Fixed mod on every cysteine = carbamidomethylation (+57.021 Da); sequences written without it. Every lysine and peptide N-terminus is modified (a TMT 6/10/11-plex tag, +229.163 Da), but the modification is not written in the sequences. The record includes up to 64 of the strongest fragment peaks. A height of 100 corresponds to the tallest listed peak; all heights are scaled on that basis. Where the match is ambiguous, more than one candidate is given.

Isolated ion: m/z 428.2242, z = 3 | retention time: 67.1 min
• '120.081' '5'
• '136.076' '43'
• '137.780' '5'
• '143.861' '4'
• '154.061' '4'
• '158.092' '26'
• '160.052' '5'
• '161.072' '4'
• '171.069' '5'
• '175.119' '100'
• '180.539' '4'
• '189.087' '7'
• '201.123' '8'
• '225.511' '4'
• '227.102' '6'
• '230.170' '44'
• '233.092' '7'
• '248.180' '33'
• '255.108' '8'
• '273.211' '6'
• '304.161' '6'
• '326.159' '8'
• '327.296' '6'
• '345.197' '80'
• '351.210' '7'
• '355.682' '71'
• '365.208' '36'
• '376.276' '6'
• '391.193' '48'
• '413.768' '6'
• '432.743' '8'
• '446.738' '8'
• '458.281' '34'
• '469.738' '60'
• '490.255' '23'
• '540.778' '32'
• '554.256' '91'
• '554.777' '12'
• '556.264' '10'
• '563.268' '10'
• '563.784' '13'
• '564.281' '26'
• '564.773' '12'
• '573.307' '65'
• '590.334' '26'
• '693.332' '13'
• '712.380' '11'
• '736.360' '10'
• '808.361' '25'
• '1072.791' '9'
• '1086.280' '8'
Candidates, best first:
- DLDRYSER: very strong, 99%
Matched intensity: 72%; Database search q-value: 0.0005; From protein: Lysophosphatidylcholine acyltransferase 1 (LPCAT1, Q8NF37); Taxon: Homo sapiens; Observed mass: 1281.651 Da; Order taken from the database: none
Annotation:
136.076	Imm-Y
158.092	y1-NH3
175.119	y1
230.170	tag ion
304.161	y2
345.197	b1
355.682	y5 2+
365.208	b4 2+
391.193	y3
446.738	b5 2+
458.281	b2
469.738	y7 2+
490.255	b6 2+
554.256	y4
554.777	b7 2+
573.307	b3
693.332	y5-NH3
712.380	b4-NH3
808.361	y6-NH3

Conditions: Sampled organism(s): Homo sapiens. Experimental condition: material: lung tissue; clinical group: never-smoker lung adenocarcinoma without EGFR or ALK alteration; extract: tryptic peptides, high-pH reversed-phase fraction, global proteome; fraction: 12. Cleavage enzyme: trypsin. Run on Q Exactive, fragmented with HCD.